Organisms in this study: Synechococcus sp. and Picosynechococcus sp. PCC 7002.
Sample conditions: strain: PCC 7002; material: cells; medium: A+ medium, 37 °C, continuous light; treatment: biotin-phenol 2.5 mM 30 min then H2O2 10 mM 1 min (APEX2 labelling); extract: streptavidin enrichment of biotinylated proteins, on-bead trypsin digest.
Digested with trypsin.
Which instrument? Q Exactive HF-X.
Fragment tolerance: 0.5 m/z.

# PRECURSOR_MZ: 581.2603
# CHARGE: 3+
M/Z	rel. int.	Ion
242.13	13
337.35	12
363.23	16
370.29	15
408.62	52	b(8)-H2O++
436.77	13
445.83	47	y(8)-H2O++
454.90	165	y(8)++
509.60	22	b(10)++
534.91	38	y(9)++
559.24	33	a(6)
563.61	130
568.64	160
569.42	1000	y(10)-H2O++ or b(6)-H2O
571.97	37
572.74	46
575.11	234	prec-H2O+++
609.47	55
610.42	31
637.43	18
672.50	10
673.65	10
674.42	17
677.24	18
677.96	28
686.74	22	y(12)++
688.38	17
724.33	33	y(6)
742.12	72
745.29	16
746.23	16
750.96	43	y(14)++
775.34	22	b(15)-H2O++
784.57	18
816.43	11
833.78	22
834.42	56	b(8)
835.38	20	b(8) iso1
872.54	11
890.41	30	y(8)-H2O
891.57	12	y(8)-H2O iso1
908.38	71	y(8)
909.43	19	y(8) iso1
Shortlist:
1. LQGAC[+57.0215]GSC[+57.0215]PSSTM[+15.9949]TLR: 0.90
Modified residues: carbamidomethylation on C5, carbamidomethylation on C8 and oxidation on M13; Measured neutral mass: 1740.759 Da